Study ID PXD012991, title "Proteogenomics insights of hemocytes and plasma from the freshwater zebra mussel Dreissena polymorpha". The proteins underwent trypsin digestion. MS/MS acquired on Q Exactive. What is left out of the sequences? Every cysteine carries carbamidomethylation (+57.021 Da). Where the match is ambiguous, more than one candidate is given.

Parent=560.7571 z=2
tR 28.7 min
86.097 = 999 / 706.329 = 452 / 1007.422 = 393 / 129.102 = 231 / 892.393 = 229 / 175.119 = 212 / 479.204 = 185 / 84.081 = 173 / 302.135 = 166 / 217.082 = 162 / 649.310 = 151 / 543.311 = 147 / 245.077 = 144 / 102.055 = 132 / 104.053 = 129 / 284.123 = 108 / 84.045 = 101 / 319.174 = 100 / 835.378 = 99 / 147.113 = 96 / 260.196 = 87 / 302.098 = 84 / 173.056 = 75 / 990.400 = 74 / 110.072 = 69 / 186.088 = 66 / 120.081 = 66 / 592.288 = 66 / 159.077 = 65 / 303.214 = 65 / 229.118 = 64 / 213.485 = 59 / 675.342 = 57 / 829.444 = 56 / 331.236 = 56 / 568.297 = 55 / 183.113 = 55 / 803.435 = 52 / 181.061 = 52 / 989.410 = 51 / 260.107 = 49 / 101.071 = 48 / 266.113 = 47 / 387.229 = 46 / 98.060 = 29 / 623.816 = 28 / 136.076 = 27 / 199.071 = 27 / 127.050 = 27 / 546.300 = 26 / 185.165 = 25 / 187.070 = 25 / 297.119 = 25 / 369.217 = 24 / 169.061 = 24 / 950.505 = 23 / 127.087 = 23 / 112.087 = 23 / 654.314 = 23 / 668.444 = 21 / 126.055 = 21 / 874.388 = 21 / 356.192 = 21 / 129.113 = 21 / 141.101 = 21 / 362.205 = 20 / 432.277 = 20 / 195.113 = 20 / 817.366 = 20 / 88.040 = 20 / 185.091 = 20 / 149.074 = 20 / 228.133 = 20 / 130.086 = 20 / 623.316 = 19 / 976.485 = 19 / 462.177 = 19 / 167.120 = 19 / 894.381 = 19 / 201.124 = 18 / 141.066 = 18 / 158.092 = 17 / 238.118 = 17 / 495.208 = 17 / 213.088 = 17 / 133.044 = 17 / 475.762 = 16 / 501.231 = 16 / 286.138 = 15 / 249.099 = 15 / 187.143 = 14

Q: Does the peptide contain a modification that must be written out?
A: Affirmative: deamidation on N2.

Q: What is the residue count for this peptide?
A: 11 residues.

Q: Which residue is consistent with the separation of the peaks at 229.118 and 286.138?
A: The gap is 57.020, which matches glycine (G), residue mass 57.021.

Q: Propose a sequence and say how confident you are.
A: LN[Deamidated]GEGGLCGSR [very strong]

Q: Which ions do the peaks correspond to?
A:
imm(E-18)	84.045
imm(L/I)	86.097
imm(E)	102.055
imm(R-17)	112.087
imm(R)	129.113
imm(C(cam))	133.044
y1-17	158.092
internal-GE-28	159.077
internal-GE-18	169.061
internal-N[Deamidated]G	173.056
y1	175.119
internal-GE	187.070
a2	201.124
internal-GGL	228.133
b2	229.118
b3	286.138
internal-N[Deamidated]GE	302.098
y3	319.174
y4-17	462.177
y4	479.204
y10-18^2	495.208
y5	592.288
y6	649.310
y7	706.329
y8-18	817.366
y8	835.378
y9-18	874.388
y9	892.393
y10-18	989.410
y10-17	990.400
y10	1007.422

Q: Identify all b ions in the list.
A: b2 and b3.

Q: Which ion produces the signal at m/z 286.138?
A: The peak at m/z 286.138 is the ion b3, which here means the first 3 residues (LNG), charge 1+.

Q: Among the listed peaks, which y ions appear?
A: y1, y3, y4, y5, y6, y7, y8, y9 and y10.

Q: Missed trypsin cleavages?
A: No missed sites.